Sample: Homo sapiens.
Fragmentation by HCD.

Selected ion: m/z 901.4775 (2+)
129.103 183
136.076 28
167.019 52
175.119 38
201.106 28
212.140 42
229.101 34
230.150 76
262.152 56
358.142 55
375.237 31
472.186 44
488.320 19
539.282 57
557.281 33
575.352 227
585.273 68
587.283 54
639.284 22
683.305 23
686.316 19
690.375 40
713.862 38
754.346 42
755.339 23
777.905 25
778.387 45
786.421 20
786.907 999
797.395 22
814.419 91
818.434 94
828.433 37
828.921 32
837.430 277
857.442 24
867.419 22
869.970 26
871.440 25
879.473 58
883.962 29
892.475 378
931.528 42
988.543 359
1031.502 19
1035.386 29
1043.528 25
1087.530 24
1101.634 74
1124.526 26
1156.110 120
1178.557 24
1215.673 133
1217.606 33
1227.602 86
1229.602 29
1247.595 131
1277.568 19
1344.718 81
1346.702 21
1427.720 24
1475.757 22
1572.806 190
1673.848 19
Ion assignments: 175.119 (y1); 201.106 (internal PM-CO); 212.140 (b2-H2O); 229.101 (internal PM); 230.150 (b2); 262.152 (y2); 358.142 (internal PME); 375.237 (y3); 472.186 (internal PMEN); 488.320 (y4); 575.352 (y5); 585.273 (internal PMENI); 587.283 (b5); 690.375 (y6); 777.905 (y14-H2O²⁺); 778.387 (y14-NH3²⁺); 786.421 (a7); 786.907 (y14²⁺); 797.395 (b7-NH3); 814.419 (b7); 818.434 (y7); 828.433 (y15-H2O²⁺); 828.921 (y15-NH3²⁺); 837.430 (y15²⁺); 871.440 (b8); 892.475 (p-H2O²⁺); 931.528 (y8); 988.543 (y9); 1101.634 (y10); 1215.673 (y11); 1227.602 (b11); 1344.718 (y12); 1427.720 (b13); 1475.757 (y13); 1572.806 (y14); 1673.848 (y15)
Call: KTPMENIGLQDSLLSR
How sure: 99%
Lower-ranked matches: n/a
Molecular formula: C76H132N22O26S
Calculated mass: 1800.9404 Da
Backbone bonds with an ion: 15 of 15